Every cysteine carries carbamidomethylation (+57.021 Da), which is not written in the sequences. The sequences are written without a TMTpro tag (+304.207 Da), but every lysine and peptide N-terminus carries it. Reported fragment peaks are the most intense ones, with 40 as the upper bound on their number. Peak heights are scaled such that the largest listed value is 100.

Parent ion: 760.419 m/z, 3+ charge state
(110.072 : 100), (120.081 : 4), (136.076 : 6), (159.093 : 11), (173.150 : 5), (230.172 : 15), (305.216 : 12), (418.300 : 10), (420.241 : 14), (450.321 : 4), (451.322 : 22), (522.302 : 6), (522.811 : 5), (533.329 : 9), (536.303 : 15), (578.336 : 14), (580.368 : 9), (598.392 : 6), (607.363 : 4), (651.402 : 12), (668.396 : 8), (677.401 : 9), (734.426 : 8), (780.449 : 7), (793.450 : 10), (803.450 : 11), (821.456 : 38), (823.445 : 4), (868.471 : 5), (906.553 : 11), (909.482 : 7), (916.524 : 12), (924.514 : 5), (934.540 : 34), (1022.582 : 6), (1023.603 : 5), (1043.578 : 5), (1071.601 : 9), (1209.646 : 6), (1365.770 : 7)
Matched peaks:
Imm-H 110.072
Imm-W 159.093
intact tag 305.216
b1 418.300
y1 451.322
b7(2+) 536.303
b2 578.336
y2 580.368
y3 651.402
b3 677.401
b4 734.426
y4 780.449
b5-18 803.450
b5 821.456
y5 909.482
b6-18 916.524
b6 934.540
y6 1022.582
b7 1071.601
ID: LCVGSLHWLEEAEK
Probability correct: 99%
Other possibilities: none
Mods: only the fixed ones
Formula: C90[13C]14H165N21[15N]4O29S
Calculated mass: 2278.2277 Da
Backbone bonds with an ion: 13 of 13
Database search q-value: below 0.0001
Protein match: Tetratricopeptide repeat protein 7B (Ttc7b, E9Q6P5)
Location: 440-453
Organism: Mus musculus
Order taken from the database: none

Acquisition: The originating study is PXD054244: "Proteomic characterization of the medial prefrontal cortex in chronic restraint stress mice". This sample is of Mus musculus origin. Sample details: material: medial prefrontal cortex. Digestion of the proteins employed trypsin. Which instrument? Orbitrap Fusion Lumos.